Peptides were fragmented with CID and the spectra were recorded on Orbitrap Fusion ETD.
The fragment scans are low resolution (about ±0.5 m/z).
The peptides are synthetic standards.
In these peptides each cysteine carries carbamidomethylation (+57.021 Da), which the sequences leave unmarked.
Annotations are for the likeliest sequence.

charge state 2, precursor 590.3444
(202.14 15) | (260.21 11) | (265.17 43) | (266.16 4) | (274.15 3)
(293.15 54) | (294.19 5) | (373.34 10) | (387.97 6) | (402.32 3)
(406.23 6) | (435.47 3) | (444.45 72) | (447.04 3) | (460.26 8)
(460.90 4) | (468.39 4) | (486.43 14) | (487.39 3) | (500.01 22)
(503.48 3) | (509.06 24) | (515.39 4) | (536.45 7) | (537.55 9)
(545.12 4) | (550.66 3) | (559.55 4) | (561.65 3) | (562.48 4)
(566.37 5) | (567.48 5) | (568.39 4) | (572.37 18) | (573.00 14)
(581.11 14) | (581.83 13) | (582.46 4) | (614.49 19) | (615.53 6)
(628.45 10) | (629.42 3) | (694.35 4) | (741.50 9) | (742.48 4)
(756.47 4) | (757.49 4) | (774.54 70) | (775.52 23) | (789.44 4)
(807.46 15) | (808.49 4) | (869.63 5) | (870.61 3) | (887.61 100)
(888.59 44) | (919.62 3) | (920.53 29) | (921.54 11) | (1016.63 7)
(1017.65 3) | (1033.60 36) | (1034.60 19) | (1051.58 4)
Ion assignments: y2 (260.21); a2 (265.17); b2 (293.15); y3 (373.34); y6++ (387.97); b3 (406.23); y7++ (444.45); y4-H2O (468.39); y4 (486.43); y4 isotope (487.39); y8-H2O++ (500.01); y8++ (509.06); b4 (566.37); y5 (614.49); y5 isotope (615.53); b5 (694.35); y6-H2O (756.47); y6-NH3 (757.49); y6 (774.54); y6 isotope (775.52); b6-H2O (789.44); b6 (807.46); b6 isotope (808.49); y7-H2O (869.63); y7 (887.61); y7 isotope (888.59); b7 (920.53); b7 isotope (921.54); b8 (1033.60); b8 isotope (1034.60)
Likeliest peptide: YEICKLLLK
Reliability: 99%
Mods: only the fixed ones
Elemental formula: C55H94N12O14S
Cleavages seen: 8 of 8
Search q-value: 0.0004
Precursor neutral mass: 1178.674 Da